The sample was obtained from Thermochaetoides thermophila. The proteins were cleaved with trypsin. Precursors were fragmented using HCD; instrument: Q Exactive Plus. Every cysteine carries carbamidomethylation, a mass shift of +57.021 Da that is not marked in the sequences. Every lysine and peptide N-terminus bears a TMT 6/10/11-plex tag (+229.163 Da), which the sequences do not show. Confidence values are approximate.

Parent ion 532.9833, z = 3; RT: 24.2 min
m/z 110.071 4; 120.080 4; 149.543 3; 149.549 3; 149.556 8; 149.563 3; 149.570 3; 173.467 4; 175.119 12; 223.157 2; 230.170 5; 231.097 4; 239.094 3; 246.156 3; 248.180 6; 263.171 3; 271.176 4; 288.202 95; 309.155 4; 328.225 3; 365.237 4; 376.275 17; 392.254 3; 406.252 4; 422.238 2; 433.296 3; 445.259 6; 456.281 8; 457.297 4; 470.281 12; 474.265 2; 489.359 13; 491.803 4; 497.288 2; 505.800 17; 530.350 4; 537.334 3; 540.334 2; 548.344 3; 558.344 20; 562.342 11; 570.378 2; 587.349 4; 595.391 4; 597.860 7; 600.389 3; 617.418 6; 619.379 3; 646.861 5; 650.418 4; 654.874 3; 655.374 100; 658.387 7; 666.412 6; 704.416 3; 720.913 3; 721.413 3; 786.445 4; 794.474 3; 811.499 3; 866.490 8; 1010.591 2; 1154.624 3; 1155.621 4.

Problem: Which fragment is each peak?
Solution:
175.119 → y1
230.170 → intact tag
271.176 → y2-NH3
288.202 → y2
406.252 → b5²⁺
456.281 → b2-NH3
470.281 → b6²⁺
474.265 → y4
497.288 → b7-NH3²⁺
505.800 → b7²⁺
562.342 → b8²⁺
587.349 → y5
597.860 → b9²⁺
646.861 → b10-NH3²⁺
655.374 → b10²⁺
658.387 → y6
666.412 → b4-NH3
786.445 → y7
794.474 → b5-NH3
811.499 → b5
1010.591 → b7

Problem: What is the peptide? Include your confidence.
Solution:
  RSPLQQAIADIR (near certain)